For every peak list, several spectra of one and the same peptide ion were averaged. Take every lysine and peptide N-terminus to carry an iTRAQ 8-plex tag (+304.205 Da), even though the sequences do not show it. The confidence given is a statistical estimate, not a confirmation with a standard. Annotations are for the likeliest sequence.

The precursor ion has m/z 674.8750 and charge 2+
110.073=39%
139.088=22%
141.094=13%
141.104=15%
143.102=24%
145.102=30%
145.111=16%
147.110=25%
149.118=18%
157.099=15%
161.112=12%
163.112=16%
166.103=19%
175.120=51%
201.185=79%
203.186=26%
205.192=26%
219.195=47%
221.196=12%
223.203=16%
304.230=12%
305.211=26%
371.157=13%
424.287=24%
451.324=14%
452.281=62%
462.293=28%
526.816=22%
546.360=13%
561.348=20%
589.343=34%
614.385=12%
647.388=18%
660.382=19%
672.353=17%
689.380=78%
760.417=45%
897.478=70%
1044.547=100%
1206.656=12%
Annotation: 175.120 y1; 689.380 y7; 760.417 y8; 897.478 y9; 452.281 b1; 589.343 b2; 660.382 b3; 672.353 y7-NH3; 424.287 a1; 561.348 a2; 110.073 immonium H; 305.211 cleaved tag
Sequence: FHAPGGFGVR (probable)
Explained intensity: 42%
Cleavages seen: 4 of 9
Protein: Biotin carboxylase (accC, P24182)
Organism: Escherichia coli
Residues whose order the peaks leave open: P4-V9

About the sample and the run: In terms of species, the sample is from Escherichia coli. Fragmentation mode: HCD.